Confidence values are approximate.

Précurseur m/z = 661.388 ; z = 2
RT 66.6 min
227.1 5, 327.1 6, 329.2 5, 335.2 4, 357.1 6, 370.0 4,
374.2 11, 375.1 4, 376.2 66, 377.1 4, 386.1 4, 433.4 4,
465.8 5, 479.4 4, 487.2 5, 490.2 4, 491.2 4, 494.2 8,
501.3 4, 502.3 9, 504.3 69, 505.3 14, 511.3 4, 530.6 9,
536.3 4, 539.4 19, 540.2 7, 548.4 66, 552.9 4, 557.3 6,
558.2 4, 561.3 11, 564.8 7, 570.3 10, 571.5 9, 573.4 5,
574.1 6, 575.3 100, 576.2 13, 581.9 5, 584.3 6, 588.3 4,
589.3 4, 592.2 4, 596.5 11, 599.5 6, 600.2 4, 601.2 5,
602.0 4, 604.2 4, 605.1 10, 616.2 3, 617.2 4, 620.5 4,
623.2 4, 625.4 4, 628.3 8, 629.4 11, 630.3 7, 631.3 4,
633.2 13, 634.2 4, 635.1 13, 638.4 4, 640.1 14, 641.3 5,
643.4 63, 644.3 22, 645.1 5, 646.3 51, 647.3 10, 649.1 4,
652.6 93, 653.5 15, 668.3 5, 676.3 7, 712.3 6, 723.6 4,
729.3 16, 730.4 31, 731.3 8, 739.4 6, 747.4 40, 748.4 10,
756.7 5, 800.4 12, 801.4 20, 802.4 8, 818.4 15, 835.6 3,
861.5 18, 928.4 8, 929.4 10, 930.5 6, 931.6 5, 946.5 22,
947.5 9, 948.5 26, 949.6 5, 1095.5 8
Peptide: LLFSNTAAQK(tmt) (prob. 99%)
Modifications: a TMT 6/10/11-plex tag on K10 | Theoretical neutral mass: 1320.7604 Da | Share of listed intensity explained: 62% | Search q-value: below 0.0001 | Neutral mass: 1320.761 Da
Explained peaks:
  575.3 y3 or b5
  652.6 precursor-H2O²⁺
  504.3 y2
  548.4 y8²⁺
  376.2 y1
  646.3 y4
  747.4 y5
  730.4 y5-NH3 or b7-NH3
  948.5 y7
  946.5 b9
  801.4 b8-NH3
  539.4 y8-H2O²⁺
  861.5 y6
  729.3 b7-H2O
  818.4 b8
  505.3 y2 13C
  800.4 b8-H2O
  629.4 y4-NH3
  374.2 b3
  605.1 y9²⁺
  647.3 y4 13C
  748.4 y5 13C
  929.4 b9-NH3
  947.5 b9 13C
  1095.5 y8
  802.4 b8-NH3 13C
  928.4 b9-H2O
  676.3 b6
  949.6 y7 13C
  227.1 b2
  377.1 y1 13C

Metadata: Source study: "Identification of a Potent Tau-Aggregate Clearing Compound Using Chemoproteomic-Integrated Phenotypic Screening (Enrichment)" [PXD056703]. Sample: Homo sapiens. Experimental condition: strain: SH-SY5Y; material: cell lysate; extract: streptavidin enrichment of probe-labelled proteins. The digesting enzyme was trypsin. Spectra were recorded on Orbitrap Fusion Lumos using CID fragmentation. Low-resolution MS/MS; allow 0.5 m/z on fragment masses.